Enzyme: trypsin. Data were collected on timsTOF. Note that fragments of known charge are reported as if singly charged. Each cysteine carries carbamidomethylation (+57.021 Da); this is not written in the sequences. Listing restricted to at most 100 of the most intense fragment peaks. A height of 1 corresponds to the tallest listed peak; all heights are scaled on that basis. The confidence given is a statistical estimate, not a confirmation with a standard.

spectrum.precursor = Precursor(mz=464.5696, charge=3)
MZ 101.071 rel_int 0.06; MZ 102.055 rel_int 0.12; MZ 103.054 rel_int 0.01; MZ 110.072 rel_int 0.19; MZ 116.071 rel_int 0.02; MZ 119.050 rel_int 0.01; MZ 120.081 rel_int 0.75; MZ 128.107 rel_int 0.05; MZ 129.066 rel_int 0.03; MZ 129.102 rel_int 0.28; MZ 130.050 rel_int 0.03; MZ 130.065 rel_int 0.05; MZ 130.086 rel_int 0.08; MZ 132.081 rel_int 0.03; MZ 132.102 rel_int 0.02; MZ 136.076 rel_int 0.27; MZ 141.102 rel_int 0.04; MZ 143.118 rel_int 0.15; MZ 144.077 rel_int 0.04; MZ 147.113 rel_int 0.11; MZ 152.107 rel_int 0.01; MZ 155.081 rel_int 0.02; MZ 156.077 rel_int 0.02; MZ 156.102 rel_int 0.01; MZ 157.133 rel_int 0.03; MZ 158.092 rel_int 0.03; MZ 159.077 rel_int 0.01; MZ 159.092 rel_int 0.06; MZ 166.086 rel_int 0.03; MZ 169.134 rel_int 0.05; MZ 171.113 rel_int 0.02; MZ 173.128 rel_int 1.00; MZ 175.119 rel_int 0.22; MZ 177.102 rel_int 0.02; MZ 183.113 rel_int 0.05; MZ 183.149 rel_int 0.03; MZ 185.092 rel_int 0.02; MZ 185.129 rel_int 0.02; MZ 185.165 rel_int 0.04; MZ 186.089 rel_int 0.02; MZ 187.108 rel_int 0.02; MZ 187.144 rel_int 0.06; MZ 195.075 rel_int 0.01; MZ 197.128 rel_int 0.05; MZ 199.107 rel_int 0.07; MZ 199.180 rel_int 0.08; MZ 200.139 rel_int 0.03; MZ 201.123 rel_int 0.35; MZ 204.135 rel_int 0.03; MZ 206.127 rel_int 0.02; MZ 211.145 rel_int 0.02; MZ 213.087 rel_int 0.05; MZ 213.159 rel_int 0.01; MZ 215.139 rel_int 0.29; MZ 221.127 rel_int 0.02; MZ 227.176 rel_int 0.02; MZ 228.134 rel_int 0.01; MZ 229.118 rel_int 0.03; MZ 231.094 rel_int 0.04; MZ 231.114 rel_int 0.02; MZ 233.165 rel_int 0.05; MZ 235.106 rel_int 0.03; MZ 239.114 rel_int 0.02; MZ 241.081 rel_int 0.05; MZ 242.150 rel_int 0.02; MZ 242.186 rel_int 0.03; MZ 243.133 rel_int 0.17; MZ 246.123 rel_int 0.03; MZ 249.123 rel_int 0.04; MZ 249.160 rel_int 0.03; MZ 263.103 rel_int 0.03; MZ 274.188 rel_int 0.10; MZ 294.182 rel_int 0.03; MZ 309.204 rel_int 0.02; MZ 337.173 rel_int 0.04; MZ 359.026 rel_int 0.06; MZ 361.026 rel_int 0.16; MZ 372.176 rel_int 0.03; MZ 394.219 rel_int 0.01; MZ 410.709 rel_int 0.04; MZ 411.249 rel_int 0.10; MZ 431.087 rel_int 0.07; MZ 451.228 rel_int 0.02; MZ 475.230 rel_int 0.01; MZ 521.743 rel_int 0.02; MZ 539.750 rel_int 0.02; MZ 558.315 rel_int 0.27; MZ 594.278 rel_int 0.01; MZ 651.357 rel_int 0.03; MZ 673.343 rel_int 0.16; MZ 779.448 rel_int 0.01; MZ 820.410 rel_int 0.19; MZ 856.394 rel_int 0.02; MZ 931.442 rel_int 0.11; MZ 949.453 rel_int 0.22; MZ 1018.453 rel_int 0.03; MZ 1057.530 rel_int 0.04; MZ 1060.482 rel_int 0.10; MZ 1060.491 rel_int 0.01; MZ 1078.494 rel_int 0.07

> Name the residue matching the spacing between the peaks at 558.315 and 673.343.
Peak-to-peak difference 115.028; matches aspartate (D), residue mass 115.027.

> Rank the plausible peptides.
SLLEEFDFHVR 99%

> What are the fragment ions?
175.12 [y1] | 274.19 [y2] | 411.25 [y3] | 206.13 [y3^2] | 558.32 [y4] | 673.34 [y5] | 337.17 [y5^2] | 820.41 [y6] | 410.71 [y6^2] | 949.45 [y7] | 475.23 [y7^2] | 1078.49 [y8] | 539.75 [y8^2] | 201.12 [b2] | 158.09 [y1-NH3] | 394.22 [y3-NH3] | 931.44 [y7-H2O] | 1060.48 [y8-H2O] | 183.11 [b2-H2O] | 173.13 [a2] | 199.18 [internal LL-CO] | 215.14 [internal LE-CO] | 227.18 [internal LL] | 235.11 [internal FD-CO] | 243.13 [internal LE] | 263.10 [internal FD] | 372.18 [internal LEE] | 102.06 [imm. E] | 110.07 [imm. H] | 120.08 [imm. F]

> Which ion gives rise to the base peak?
That's a2 at m/z 173.128, in other words the first 2 residues (SL), charge 1+, minus CO.

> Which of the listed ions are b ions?
b2.